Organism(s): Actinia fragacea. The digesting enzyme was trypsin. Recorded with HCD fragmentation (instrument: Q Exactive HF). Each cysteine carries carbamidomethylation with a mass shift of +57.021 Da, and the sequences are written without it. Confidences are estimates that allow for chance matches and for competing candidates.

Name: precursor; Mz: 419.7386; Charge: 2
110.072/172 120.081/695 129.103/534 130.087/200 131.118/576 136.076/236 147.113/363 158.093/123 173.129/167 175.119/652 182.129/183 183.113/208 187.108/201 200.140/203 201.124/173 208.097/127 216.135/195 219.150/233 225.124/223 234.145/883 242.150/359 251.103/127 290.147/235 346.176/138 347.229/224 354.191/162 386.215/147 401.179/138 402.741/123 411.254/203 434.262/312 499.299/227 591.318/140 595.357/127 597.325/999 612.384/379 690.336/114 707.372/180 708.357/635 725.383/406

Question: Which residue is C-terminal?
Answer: K, that is, lysine.

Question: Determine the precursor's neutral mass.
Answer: 837.463 Da, calculated as (m/z − 1.00728) × 2.

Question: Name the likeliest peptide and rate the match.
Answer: IQYSISK
Certainty: 98%

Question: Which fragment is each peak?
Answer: 147.113 is y1 | 234.145 is y2 | 347.229 is y3 | 434.262 is y4 | 597.325 is y5 | 725.383 is y6 | 242.150 is b2 | 129.103 is y1-H2O | 130.087 is y1-NH3 | 216.135 is y2-H2O | 707.372 is y6-H2O | 708.357 is y6-NH3 | 354.191 is y6-H2O++ | 225.124 is b2-NH3 | 173.129 is int(SI-CO) | 183.113 is int(SI-H2O) | 201.124 is int(SI) | 251.103 is int(YS) | 136.076 is imm Y